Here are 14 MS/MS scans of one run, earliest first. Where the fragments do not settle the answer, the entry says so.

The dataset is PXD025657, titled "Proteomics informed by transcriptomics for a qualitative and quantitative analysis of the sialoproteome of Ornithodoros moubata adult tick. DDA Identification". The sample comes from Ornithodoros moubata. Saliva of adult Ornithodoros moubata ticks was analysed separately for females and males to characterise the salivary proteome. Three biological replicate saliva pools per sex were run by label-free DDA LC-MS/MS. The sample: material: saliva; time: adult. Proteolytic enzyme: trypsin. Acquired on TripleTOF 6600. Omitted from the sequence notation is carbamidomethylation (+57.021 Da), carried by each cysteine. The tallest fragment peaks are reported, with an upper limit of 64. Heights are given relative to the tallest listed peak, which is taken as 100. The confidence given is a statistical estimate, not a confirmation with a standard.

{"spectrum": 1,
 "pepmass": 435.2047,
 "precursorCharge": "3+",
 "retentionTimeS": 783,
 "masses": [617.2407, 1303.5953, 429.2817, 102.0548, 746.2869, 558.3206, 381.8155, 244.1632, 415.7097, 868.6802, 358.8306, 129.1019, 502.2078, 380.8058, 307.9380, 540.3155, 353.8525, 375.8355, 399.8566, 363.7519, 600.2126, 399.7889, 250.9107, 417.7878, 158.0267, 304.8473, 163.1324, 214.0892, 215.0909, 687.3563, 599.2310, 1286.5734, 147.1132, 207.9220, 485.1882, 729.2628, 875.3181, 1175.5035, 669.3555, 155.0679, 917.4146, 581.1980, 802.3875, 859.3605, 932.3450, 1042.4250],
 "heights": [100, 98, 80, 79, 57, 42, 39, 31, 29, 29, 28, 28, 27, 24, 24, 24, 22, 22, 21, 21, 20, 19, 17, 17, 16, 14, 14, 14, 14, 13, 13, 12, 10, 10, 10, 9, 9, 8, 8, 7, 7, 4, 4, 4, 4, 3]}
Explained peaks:
  147.1132 y(1)
  244.1632 y(2)
  429.2817 y(4)
  558.3206 y(5)
  687.3563 y(6)
  802.3875 y(7)
  917.4146 y(8)
  1175.5035 y(10)
  502.2078 b(4)
  617.2407 b(5)
  746.2869 b(6)
  875.3181 b(7)
  932.3450 b(8)
  129.1019 y(1)-H2O
  540.3155 y(5)-H2O
  669.3555 y(6)-H2O
  485.1882 b(4)-NH3
  599.2310 b(5)-H2O
  600.2126 b(5)-NH3
  729.2628 b(6)-NH3
  1042.4250 b(9)-H2O
  1303.5953 parent
  102.0548 E immonium
Top hit: KEEDDEEGKPK
Confidence: confident
Matched intensity: 62%

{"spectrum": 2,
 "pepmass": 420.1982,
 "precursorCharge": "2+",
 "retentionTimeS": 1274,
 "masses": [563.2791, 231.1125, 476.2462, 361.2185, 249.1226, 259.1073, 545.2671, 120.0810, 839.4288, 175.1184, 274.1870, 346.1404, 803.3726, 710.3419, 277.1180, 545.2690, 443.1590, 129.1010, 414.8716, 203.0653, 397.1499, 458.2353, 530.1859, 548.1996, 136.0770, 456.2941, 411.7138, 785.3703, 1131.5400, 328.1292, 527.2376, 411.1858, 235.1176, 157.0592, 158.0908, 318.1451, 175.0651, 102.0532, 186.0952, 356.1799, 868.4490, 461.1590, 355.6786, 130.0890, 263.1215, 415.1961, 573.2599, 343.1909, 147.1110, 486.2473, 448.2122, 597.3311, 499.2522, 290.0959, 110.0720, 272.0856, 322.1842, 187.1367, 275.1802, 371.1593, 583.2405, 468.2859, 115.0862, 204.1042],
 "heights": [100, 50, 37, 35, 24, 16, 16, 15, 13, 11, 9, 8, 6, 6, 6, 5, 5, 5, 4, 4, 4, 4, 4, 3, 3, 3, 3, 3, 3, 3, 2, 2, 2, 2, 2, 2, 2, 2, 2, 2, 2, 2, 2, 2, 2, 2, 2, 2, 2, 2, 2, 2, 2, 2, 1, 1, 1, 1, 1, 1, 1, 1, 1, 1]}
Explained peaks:
  175.1184 y(1)
  274.1870 y(2)
  361.2185 y(3)
  476.2462 y(4)
  563.2791 y(5)
  710.3419 y(6)
  355.6786 y(6)++
  277.1180 b(2)
  158.0908 y(1)-NH3
  458.2353 y(4)-H2O
  545.2671 y(5)-H2O
  259.1073 b(2)-H2O
  346.1404 b(3)-H2O
  548.1996 b(5)-H2O
  102.0532 a(1)
  249.1226 a(2)
  203.0653 internal-SD
  272.0856 internal-SDS-H2O
  290.0959 internal-SDS
  120.0810 F immonium
Top hit: EFSDSVR
Confidence: fairly confident
Matched intensity: 65%

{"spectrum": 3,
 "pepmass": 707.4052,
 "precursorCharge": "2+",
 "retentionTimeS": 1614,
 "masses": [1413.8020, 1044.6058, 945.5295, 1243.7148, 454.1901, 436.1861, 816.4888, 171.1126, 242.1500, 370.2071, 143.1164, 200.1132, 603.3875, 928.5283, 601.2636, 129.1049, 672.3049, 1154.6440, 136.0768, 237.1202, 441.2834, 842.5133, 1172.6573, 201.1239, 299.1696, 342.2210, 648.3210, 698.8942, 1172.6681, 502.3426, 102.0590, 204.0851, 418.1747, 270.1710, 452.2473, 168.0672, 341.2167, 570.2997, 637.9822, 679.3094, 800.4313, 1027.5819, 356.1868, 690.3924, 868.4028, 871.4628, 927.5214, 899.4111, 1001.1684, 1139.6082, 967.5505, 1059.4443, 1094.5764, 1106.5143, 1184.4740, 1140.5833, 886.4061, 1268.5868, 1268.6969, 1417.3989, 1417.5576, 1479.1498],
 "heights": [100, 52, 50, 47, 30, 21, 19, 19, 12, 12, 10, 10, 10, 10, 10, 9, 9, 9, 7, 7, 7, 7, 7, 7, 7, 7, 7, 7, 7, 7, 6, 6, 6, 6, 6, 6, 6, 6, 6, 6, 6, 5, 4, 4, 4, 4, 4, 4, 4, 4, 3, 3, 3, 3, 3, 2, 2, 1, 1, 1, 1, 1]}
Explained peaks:
  502.3426 y(4)
  603.3875 y(5)
  816.4888 y(7)
  945.5295 y(8)
  1044.6058 y(9)
  1172.6681 y(10)
  1243.7148 y(11)
  171.1126 b(2)
  242.1500 b(3)
  370.2071 b(4)
  1139.6082 b(11)
  927.5214 y(8)-H2O
  928.5283 y(8)-NH3
  1027.5819 y(9)-NH3
  1154.6440 y(10)-H2O
  452.2473 b(5)-NH3
  143.1164 a(2)
  698.8942 parent-NH3++
  1413.8020 parent
  201.1239 internal-VT
  299.1696 internal-AQV
Top hit: GIAQVENVTNIKK
Confidence: confident
Matched intensity: 62% | Organism: Ornithodoros moubata

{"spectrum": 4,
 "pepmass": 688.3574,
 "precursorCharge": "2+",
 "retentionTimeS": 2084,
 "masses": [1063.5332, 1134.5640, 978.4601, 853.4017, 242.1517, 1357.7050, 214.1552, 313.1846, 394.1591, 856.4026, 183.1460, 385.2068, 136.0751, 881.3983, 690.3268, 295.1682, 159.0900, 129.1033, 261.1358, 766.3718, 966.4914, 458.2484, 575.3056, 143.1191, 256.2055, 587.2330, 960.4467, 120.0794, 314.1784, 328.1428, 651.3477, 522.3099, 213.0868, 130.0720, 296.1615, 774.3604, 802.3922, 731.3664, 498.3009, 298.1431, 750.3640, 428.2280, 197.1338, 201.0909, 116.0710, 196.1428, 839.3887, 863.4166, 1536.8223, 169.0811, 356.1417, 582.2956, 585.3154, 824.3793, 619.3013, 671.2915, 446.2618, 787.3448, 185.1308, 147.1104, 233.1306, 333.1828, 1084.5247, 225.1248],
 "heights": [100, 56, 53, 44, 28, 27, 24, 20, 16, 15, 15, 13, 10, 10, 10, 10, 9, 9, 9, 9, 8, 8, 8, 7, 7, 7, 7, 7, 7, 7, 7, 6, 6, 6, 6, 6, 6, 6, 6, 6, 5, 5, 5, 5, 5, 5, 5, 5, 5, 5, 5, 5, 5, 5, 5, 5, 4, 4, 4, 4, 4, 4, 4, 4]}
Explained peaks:
  147.1104 y(1)
  333.1828 y(3)
  446.2618 y(4)
  575.3056 y(5)
  690.3268 y(6)
  853.4017 y(7)
  966.4914 y(8)
  1063.5332 y(9)
  1134.5640 y(10)
  242.1517 b(2)
  313.1846 b(3)
  129.1033 y(1)-H2O
  225.1248 b(2)-NH3
  296.1615 b(3)-NH3
  214.1552 a(2)
  185.1308 internal-LA
  731.3664 internal-PIYDEL
  136.0751 Y immonium
Top hit: QLAPIYDELGEK
Confidence: confident
Matched intensity: 48%

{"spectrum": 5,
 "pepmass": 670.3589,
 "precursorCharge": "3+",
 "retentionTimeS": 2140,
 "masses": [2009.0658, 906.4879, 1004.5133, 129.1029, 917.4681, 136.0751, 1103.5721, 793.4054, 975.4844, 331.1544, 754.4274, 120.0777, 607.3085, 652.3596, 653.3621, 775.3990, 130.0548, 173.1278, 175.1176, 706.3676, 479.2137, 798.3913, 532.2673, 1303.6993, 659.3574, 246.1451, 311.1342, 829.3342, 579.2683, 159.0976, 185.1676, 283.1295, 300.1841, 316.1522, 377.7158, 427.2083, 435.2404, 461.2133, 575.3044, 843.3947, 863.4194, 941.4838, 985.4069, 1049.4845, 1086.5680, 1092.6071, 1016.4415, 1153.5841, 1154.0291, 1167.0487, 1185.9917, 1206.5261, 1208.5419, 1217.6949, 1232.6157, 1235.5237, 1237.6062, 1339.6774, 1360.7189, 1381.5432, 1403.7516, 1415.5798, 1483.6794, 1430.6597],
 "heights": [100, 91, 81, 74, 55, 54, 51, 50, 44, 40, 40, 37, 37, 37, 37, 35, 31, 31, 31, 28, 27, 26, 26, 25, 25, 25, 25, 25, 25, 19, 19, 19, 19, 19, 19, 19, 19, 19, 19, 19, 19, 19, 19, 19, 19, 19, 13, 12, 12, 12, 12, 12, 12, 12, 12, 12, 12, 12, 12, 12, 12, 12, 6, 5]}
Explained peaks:
  653.3621 y(6)
  754.4274 y(7)
  377.7158 y(7)++
  917.4681 y(8)
  1004.5133 y(9)
  1103.5721 y(10)
  1303.6993 y(12)
  652.3596 y(12)++
  607.3085 b(5)
  706.3676 b(6)
  793.4054 b(7)
  906.4879 b(8)
  1092.6071 b(10)
  129.1029 y(1)-H2O
  1086.5680 y(10)-NH3
  775.3990 b(7)-H2O
  1339.6774 b(12)-NH3
  2009.0658 parent
  316.1522 internal-SDI
  479.2137 internal-SDIY
  136.0751 Y immonium
Top hit: KSDIYVSLVSYTHQVAAK
Confidence: fairly confident
Matched intensity: 52% | Organism: Ornithodoros moubata

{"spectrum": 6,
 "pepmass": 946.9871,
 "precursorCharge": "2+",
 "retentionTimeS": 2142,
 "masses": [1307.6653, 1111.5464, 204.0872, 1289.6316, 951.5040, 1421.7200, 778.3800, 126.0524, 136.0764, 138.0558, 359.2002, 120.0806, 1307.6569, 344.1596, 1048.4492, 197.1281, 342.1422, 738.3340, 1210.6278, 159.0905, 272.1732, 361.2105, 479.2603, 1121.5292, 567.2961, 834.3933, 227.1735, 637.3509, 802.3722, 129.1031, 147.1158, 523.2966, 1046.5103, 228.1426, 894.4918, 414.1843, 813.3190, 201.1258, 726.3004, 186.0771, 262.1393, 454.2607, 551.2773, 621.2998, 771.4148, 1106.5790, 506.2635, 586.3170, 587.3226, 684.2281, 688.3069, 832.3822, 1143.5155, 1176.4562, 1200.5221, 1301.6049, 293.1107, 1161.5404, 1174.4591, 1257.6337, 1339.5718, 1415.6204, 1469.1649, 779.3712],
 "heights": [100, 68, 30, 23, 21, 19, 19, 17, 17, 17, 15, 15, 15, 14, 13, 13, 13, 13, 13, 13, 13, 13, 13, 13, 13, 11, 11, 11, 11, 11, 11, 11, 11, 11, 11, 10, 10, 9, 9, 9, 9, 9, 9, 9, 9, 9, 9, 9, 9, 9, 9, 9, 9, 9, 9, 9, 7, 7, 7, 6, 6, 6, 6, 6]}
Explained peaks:
  262.1393 y(2)
  361.2105 y(3)
  637.3509 y(5)
  894.4918 y(8)
  951.5040 y(9)
  1111.5464 y(10)
  1210.6278 y(11)
  1307.6653 y(12)
  1421.7200 y(13)
  227.1735 b(2)
  586.3170 b(6)
  129.1031 y(1)-H2O
  1289.6316 y(12)-H2O
  454.2607 b(5)-H2O
  136.0764 Y immonium
Top hit: IISASNPVCGGTVYLVDK
Confidence: fairly confident
Matched intensity: 39% | Organism: Ornithodoros moubata

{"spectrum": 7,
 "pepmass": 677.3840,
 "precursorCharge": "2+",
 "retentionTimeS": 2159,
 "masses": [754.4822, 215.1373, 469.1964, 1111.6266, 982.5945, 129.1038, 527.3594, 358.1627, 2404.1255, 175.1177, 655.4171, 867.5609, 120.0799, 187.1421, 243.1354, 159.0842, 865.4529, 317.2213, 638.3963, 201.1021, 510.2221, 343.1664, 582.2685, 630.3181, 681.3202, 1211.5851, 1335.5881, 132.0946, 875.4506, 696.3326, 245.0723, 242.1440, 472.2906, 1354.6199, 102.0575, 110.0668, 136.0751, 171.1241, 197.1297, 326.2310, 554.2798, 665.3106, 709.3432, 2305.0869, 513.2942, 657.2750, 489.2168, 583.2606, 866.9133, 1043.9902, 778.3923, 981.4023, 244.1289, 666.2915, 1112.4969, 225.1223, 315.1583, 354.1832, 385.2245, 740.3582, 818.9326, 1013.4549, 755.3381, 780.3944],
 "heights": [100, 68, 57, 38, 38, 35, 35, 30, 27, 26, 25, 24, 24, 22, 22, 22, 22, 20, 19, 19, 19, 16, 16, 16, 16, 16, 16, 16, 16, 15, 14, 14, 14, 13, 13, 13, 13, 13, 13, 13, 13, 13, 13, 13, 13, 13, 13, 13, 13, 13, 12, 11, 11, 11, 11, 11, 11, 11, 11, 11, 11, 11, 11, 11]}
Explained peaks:
  317.2213 y(3)
  527.3594 y(5)
  655.4171 y(6)
  754.4822 y(7)
  867.5609 y(8)
  982.5945 y(9)
  1111.6266 y(10)
  243.1354 b(2)
  129.1038 y(1)-H2O
  638.3963 y(6)-NH3
  225.1223 b(2)-H2O
  469.1964 b(4)-H2O
  582.2685 b(5)-H2O
  215.1373 a(2)
  358.1627 internal-LED
Top hit: ELEDIVQPIVAK
Confidence: confident
Matched intensity: 43% | Organism: Ornithodoros moubata

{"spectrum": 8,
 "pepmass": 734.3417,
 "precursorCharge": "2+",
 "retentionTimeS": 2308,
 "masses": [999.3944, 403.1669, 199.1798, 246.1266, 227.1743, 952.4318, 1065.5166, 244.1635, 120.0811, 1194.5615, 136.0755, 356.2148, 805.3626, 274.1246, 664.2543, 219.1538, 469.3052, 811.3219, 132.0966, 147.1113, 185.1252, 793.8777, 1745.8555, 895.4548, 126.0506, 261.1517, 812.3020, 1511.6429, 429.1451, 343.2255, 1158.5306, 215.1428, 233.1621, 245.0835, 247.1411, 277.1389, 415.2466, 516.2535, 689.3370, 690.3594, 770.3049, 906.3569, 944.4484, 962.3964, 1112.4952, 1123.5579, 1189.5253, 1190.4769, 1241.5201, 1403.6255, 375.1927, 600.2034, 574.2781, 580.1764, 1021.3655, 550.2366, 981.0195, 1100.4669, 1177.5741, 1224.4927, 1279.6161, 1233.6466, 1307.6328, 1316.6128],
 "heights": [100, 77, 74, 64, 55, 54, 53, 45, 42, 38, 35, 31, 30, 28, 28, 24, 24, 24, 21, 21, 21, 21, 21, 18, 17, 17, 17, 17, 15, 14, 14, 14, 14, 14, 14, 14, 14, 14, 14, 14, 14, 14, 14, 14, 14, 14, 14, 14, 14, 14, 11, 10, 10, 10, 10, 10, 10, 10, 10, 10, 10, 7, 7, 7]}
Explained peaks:
  805.3626 y(7)
  952.4318 y(8)
  1065.5166 y(9)
  1194.5615 y(10)
  1307.6328 y(11)
  274.1246 b(2)
  403.1669 b(3)
  516.2535 b(4)
  246.1266 a(2)
  356.2148 internal-LEL
  120.0811 F immonium
Top hit: CLELFDTVAEDR
Confidence: leaning

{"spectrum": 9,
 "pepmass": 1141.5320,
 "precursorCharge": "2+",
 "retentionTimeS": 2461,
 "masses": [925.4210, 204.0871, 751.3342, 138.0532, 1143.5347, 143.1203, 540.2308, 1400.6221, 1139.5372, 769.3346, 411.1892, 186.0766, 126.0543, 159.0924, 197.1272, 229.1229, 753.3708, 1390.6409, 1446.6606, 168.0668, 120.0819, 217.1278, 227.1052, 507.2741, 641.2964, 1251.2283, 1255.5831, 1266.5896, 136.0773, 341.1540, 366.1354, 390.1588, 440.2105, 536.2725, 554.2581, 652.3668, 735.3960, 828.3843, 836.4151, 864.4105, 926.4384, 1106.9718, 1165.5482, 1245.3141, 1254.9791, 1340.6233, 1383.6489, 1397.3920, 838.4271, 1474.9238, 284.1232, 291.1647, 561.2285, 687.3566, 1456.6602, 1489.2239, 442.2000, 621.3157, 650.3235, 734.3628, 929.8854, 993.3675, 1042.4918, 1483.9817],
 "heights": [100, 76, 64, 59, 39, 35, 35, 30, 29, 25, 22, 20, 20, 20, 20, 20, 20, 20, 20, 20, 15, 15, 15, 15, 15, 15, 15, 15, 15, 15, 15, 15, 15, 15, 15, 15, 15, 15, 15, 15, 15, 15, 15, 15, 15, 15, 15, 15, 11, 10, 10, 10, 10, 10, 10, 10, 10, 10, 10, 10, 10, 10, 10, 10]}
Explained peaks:
  536.2725 y(6)
  828.3843 y(8)
  925.4210 y(9)
  1139.5372 y(11)
  1400.6221 y(13)
  411.1892 b(4)
  540.2308 b(5)
  769.3346 b(7)
  1143.5347 b(10)
  751.3342 b(7)-H2O
  864.4105 b(8)-H2O
  1340.6233 b(12)-NH3
  120.0819 F immonium
  136.0773 Y immonium
Top hit: (-17.03)-QGELEQTLNFDVPEYSGSSAK
Confidence: fairly confident
Matched intensity: 34% | Organism: Ornithodoros moubata

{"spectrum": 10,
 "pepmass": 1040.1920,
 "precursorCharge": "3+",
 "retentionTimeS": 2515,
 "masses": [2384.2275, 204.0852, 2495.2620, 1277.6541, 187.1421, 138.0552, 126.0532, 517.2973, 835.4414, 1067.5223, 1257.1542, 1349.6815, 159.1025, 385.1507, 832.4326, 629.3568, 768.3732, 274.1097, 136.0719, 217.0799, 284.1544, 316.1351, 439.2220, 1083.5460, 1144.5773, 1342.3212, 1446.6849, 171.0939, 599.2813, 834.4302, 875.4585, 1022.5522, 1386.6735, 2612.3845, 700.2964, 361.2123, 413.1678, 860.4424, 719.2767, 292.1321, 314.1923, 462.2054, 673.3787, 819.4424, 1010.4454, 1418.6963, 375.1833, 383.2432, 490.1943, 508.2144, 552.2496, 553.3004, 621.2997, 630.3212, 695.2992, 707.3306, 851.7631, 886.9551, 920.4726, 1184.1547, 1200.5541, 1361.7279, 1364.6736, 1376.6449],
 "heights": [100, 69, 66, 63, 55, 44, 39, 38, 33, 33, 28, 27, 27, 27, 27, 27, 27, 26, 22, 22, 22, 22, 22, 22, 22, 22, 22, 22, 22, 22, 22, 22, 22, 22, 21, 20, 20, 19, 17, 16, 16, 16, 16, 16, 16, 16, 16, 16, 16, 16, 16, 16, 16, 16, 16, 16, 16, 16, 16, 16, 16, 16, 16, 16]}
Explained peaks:
  361.2123 y(3)
  517.2973 y(5)
  673.3787 y(7)
  1067.5223 y(10)
  1277.6541 y(12)
  1364.6736 y(13)
  886.9551 y(17)++
  2384.2275 y(24)
  1349.6815 y(27)++
  292.1321 b(3)
  630.3212 y(12)-H2O++
  2495.2620 y(25)-NH3
  490.1943 b(5)-H2O
Top hit: FGSESVQPATSAAIHLTGSPLSFCGVGVVDK
Confidence: fairly confident
Matched intensity: 28% | Organism: Ornithodoros moubata

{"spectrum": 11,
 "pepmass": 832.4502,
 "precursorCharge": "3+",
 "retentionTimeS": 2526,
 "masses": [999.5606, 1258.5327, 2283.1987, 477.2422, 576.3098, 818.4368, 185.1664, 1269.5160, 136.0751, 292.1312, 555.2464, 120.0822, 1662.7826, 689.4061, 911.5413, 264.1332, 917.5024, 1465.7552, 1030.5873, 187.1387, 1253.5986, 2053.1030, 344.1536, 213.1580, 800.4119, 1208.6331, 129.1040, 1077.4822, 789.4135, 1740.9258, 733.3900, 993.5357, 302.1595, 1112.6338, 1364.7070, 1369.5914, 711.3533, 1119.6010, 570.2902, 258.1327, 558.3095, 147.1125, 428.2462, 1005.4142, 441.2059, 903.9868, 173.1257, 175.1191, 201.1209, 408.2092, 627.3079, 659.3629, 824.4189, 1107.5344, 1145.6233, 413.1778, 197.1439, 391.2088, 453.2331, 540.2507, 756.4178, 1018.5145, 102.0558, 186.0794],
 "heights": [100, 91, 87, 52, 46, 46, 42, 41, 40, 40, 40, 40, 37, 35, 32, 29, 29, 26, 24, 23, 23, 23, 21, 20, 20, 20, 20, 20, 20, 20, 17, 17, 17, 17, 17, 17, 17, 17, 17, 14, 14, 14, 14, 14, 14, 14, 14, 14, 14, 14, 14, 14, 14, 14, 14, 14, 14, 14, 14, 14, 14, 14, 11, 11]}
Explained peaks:
  175.1191 y(1)
  477.2422 y(5)
  576.3098 y(6)
  689.4061 y(7)
  818.4368 y(8)
  917.5024 y(9)
  1030.5873 y(10)
  1145.6233 y(11)
  1740.9258 y(16)
  2053.1030 y(19)
  2283.1987 y(21)
  213.1580 b(2)
  911.5413 b(8)
  1465.7552 b(13)
  733.3900 b(13)++
  903.9868 b(16)++
  558.3095 y(6)-H2O
  1119.6010 b(10)-NH3
  185.1664 a(2)
  102.0558 E immonium
Top hit: VLTEAQLRPQDVDIVELVGGSTR
Confidence: confident
Matched intensity: 36% | Organism: Ornithodoros moubata

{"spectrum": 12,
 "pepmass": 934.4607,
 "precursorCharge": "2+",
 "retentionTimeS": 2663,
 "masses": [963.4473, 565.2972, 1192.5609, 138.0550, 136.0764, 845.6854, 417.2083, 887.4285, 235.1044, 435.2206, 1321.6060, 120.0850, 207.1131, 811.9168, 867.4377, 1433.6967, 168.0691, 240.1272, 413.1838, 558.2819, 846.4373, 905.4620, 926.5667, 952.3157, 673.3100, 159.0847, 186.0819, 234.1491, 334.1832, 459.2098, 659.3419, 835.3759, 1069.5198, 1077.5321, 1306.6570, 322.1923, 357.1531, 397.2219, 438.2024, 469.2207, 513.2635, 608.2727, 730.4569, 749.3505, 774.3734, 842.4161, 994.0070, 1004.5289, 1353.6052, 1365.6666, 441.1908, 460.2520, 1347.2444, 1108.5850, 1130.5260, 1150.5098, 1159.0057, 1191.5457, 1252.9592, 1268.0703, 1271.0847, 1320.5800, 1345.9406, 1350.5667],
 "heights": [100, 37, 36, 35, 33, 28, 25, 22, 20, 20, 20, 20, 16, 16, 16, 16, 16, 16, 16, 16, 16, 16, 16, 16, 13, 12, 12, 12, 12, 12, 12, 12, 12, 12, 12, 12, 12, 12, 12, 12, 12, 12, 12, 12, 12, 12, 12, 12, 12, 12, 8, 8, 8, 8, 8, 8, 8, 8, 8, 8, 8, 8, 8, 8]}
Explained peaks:
  234.1491 y(2)
  565.2972 y(5)
  963.4473 y(8)
  1191.5457 y(10)
  1433.6967 y(12)
  235.1044 b(2)
  435.2206 b(4)
  905.4620 b(8)
  417.2083 b(4)-H2O
  659.3419 b(6)-H2O
  774.3734 b(7)-H2O
  207.1131 a(2)
  459.2098 internal-TLED
  136.0764 Y immonium
Top hit: SFVTLEDIPDWPAYSK
Confidence: fairly confident
Matched intensity: 33% | Organism: Ornithodoros moubata

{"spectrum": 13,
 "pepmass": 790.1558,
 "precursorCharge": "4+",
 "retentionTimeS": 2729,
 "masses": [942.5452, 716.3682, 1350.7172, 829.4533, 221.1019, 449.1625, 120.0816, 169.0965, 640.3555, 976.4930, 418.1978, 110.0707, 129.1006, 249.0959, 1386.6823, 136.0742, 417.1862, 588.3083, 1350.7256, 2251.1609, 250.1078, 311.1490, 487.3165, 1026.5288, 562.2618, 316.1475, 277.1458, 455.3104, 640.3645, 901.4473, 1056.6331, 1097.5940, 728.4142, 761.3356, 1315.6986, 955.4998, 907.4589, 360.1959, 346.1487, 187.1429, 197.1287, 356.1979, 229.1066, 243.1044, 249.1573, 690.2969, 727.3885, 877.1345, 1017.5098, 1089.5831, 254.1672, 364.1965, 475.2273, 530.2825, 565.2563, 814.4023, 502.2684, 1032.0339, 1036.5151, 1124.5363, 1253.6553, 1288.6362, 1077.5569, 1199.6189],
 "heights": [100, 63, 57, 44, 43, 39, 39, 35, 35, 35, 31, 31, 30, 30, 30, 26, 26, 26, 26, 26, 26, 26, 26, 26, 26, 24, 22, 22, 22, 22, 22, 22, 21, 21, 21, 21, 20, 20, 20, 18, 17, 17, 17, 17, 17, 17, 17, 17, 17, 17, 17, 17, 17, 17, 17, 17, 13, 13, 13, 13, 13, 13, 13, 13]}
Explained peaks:
  640.3555 y(5)
  727.3885 y(6)
  364.1965 y(6)++
  955.4998 y(8)
  1026.5288 y(9)
  1253.6553 y(12)
  1350.7172 y(13)
  2251.1609 y(21)
  249.0959 b(2)
  346.1487 b(3)
  417.1862 b(4)
  530.2825 b(5)
  907.4589 b(8)
  1017.5098 y(19)-NH3++
  976.4930 b(9)-H2O
  1089.5831 b(10)-H2O
  221.1019 a(2)
  110.0707 H immonium
  136.0742 Y immonium
Top hit: (-17.03)-QHPAITYLSLYDIAHTPGVAADLSHINTR
Confidence: fairly confident
Matched intensity: 31%

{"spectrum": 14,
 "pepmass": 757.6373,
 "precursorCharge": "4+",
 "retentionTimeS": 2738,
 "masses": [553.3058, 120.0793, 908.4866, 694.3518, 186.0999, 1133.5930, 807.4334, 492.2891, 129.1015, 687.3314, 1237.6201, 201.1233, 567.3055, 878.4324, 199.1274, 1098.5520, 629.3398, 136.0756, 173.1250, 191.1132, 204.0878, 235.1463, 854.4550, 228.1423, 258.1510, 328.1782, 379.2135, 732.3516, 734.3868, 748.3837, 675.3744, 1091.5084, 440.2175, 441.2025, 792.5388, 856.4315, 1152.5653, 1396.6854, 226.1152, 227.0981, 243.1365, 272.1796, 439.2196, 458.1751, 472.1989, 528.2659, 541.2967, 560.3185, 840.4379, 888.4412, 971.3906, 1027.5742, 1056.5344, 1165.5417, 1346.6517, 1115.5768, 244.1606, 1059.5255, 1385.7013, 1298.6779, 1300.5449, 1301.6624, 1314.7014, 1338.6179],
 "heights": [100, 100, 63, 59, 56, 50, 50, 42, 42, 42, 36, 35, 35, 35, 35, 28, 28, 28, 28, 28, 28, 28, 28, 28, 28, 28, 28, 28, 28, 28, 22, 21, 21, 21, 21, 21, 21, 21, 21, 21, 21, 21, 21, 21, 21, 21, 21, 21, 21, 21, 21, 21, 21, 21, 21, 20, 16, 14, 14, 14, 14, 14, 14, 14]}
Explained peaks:
  492.2891 y(4)
  694.3518 y(6)
  807.4334 y(7)
  908.4866 y(8)
  1133.5930 y(10)
  567.3055 y(10)++
  228.1423 b(2)
  440.2175 b(4)
  553.3058 b(5)
  1115.5768 y(10)-H2O
  888.4412 b(17)-H2O++
  120.0793 F immonium
  136.0756 Y immonium
Top hit: ARPDLPPGYGGWQVIDATPQTISDGLFR
Confidence: fairly confident
Matched intensity: 33% | Organism: Ornithodoros moubata